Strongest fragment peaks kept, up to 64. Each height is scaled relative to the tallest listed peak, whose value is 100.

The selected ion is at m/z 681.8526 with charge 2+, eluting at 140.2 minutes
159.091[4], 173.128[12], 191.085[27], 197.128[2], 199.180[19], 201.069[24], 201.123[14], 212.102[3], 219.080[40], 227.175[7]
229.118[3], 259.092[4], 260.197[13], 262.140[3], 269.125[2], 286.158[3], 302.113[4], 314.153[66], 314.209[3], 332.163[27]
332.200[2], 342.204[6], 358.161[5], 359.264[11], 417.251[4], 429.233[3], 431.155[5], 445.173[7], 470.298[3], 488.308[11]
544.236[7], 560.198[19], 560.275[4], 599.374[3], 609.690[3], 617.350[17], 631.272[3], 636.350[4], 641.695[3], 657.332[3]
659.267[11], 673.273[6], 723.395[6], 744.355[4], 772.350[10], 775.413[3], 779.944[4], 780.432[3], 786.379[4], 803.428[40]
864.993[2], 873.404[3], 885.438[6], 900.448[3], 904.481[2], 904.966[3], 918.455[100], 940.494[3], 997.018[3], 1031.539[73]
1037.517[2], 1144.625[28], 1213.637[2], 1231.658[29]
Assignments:
y2 +LK: 260.20
y3 +V: 359.26
y4 +E: 488.31
y5 +E: 617.35
y6 +W: 803.43
y7 +D: 918.46
y8 +L: 1031.54
y9 +L: 1144.63
y10 +S: 1231.66
b2 +MS: 219.08
b3 +L: 332.16
b5 +LD: 560.28
y4-H2O: 470.30
y7-H2O: 900.45
y10-H2O: 1213.64
b2-H2O: 201.07
b3-H2O: 314.15
a2: 191.09
int SL-CO: 173.13
int LL-CO: 199.18
int SL: 201.12
int LL: 227.18
int LD: 229.12
int EE: 259.09
int DW: 302.11
int SLL: 314.21
int LLD: 342.20
int EEV: 358.16
int SLLD: 429.23
int DWE: 431.16
int WEE: 445.17
int LDWE: 544.24
int DWEE: 560.20
immonium W: 159.09
Top hit: MSLLDWEEVLK (confidence 99%)
Mods: none; Formula: C62H99N13O19S; Calculated monoisotopic mass: 1361.6901 Da; Error: +0.4 ppm; Intensity explained: 85%; Bonds covered: 9 of 10; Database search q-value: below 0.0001; Organism: Aquifex aeolicus; Observed mass: 1361.691 Da

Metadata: In terms of species, the sample is from Aquifex aeolicus. Experimental condition: strain: VF5; material: cells; medium: SME mineral medium with H2/CO2 and thiosulfate; time: late exponential phase; extract: soluble fraction. Enzyme: trypsin. Peptides were fragmented with HCD and the spectra were recorded on Q Exactive.